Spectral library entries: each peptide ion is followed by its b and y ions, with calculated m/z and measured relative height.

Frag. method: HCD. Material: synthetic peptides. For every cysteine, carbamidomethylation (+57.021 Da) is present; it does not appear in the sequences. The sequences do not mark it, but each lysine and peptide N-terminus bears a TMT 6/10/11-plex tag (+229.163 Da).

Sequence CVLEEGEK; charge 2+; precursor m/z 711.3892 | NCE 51
376.276:12 y1
390.201:100 b1
489.269:30 b2
505.318:2 y2
562.340:6 y3
602.353:12 b3
691.382:2 y4
731.396:7 b4
820.425:1 y5
860.439:1 b5
933.509:1 y6

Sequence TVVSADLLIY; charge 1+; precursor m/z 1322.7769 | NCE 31
331.218:12 b1
430.286:21 b2
529.355:27 b3
616.387:15 b4
687.424:12 b5
802.451:100 b6
915.535:77 b7
1028.619:89 b8
1141.703:28 b9

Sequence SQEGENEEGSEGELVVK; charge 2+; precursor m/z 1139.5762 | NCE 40
317.202:38 b1
376.276:100 y1
445.261:37 b2
475.344:71 y2
574.303:53 b3
574.413:31 y3
631.325:22 b4
687.497:23 y4
760.367:48 b5
816.539:5 y5
873.561:20 y6
874.410:40 b6
1002.603:6 y7
1003.453:42 b7
1089.635:5 y8
1132.496:33 b8
1146.657:16 y9
1189.517:18 b9
1275.699:7 y10
1276.549:9 b10
1404.742:3 y11
1405.592:12 b11
1462.613:8 b12
1518.785:3 y12
1591.656:24 b13
1704.740:14 b14
1803.808:6 b15

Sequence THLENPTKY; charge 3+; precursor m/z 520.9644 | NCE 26
182.081:6 y1
234.642:11 b2++
291.184:18 b3++
331.218:4 b1
355.705:53 b4++
369.223:62 y4++
412.727:88 b5++
426.245:12 y5++
468.277:80 b2
511.777:4 b7++
539.339:40 y2
581.361:19 b3
640.387:32 y3
710.403:38 b4
737.440:100 y4
824.446:52 b5
851.482:32 y5
980.525:5 y6

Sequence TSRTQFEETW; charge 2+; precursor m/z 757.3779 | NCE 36
205.097:73 y1
306.145:55 y2
331.218:14 b1
402.232:13 b5++
418.250:10 b2
475.766:16 b6++
540.288:82 b7++
574.351:9 b3
604.809:100 b8++
655.333:46 b9++
675.399:12 b4
803.457:14 b5
950.526:9 b6
1079.568:26 b7
1096.506:4 y8
1183.538:10 y9
1208.611:26 b8
1309.659:6 b9

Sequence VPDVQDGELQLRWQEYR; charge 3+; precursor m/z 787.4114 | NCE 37
175.119:71 y1
329.239:95 b1
338.182:98 y2
467.225:8 y3
469.236:2 y6++
541.318:100 b3
589.807:2 y8++
595.283:15 y4
640.387:22 b4
646.349:11 y9++
739.381:41 y11++
768.445:6 b5
781.363:32 y5
883.472:11 b6
910.458:14 y14++
937.464:3 y6
940.494:6 b7
967.971:2 y15++
1016.498:13 y16++
1069.536:10 b8
1182.620:2 b9
1420.733:3 y10

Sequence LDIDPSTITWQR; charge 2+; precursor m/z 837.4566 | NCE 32
175.119:9 y1
303.178:2 y2
343.254:11 b1
458.281:31 b2
489.257:2 y3
571.365:7 b3
590.305:3 y4
686.392:83 b4
703.389:2 y5
804.436:1 y6
870.477:2 b6
891.468:1 y7
971.525:7 b7
988.521:100 y8
1084.609:4 b8
1103.548:6 y9
1185.656:4 b9
1216.632:10 y10
1331.659:8 y11
1371.736:1 b10
1499.794:2 b11

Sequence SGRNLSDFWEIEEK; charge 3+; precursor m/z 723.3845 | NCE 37
265.666:4 b3++
317.202:4 b1
322.688:5 b4++
376.276:34 y1
379.230:2 b5++
422.746:2 b6++
480.259:100 b7++
505.318:29 y2
553.793:15 b8++
634.361:43 y3
644.368:4 b4
646.833:15 b9++
711.354:43 b10++
747.445:35 y4
767.896:8 b11++
832.418:11 b12++
876.488:21 y5
896.939:4 b13++
897.965:2 y12++
926.476:1 y13++
959.511:19 b7
1062.567:9 y6
1106.579:8 b8
1209.635:18 y7
1292.658:5 b9
1421.701:6 b10

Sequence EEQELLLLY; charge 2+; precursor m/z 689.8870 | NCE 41
182.081:4 y1
295.165:4 y2
359.213:5 b1
488.255:10 b2
616.314:19 b3
745.357:100 b4
858.441:75 b5
971.525:27 b6
1084.609:3 b7